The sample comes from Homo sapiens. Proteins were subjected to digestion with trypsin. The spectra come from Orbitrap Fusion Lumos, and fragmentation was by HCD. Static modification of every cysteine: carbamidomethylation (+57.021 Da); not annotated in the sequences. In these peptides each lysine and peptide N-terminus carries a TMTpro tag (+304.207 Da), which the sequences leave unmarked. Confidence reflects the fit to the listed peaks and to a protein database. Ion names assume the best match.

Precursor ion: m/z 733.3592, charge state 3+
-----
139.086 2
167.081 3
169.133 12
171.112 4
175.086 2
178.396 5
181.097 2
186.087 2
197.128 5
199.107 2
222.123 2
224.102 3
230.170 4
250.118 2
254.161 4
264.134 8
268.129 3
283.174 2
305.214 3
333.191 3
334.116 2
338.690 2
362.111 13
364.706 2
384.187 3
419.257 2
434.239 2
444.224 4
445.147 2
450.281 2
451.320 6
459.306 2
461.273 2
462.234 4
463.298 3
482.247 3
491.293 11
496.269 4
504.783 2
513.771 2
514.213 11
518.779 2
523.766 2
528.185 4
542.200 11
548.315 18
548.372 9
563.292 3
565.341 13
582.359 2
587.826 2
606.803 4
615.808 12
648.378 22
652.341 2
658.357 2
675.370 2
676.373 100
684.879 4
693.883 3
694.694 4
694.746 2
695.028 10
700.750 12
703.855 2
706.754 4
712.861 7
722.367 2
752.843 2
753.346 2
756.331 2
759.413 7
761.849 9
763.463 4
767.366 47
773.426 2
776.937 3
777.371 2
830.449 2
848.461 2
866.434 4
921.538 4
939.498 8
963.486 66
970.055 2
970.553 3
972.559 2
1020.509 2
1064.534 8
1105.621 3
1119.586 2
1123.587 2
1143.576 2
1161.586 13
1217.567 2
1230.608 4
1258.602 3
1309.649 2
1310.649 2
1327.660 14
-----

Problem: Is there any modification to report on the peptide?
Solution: Yes, specifically phosphorylation on S6.

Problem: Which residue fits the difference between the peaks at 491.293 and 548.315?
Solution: A gap of 57.022 fits glycine (G), residue mass 57.021.

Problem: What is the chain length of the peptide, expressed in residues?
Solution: Residues: 17.

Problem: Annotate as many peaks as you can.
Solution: 169.133 = internal-PV-CO; 171.112 = internal-PT-CO; 181.097 = internal-PT-H2O; 186.087 = internal-GQ; 197.128 = internal-PV; 199.107 = internal-PT; 254.161 = internal-PR; 305.214 = tag ion; 362.111 = internal-PPS[+79.9663]; 384.187 = y7(2+); 450.281 = internal-PVPR; 463.298 = a1; 482.247 = y9(2+); 491.293 = b1; 514.213 = y5; 523.766 = y10-H2O(2+); 548.315 = b2; 563.292 = internal-PRPPD; 615.808 = y12-H3PO4(2+); 648.378 = a3; 658.357 = b3-H2O; 676.373 = b3; 712.861 = y14-H3PO4(2+); 752.843 = y14-H2O(2+); 753.346 = y14-H2O(2+) isotope; 761.849 = y14(2+); 767.366 = y7; 773.426 = b4; 866.434 = y8; 939.498 = b6-H3PO4; 963.486 = y9; 1064.534 = y10; 1143.576 = y11-H2O; 1161.586 = y11; 1217.567 = b8-H2O; 1230.608 = y12-H3PO4; 1327.660 = y13-H3PO4

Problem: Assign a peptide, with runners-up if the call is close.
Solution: WGQPPS[+79.9663]PTPVPRPPDAD
How sure: 0.99
Competing matches: n/a

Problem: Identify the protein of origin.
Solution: Chromodomain-helicase-DNA-binding protein 4 (CHD4, Q14839), residues 510 to 526.

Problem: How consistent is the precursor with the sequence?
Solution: +1.3 ppm, based on a calculated m/z of 733.3583.

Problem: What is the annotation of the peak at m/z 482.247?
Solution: The annotation at m/z 482.247 is y9(2+), which stands for the last 9 residues (PVPRPPDAD), charge 2+.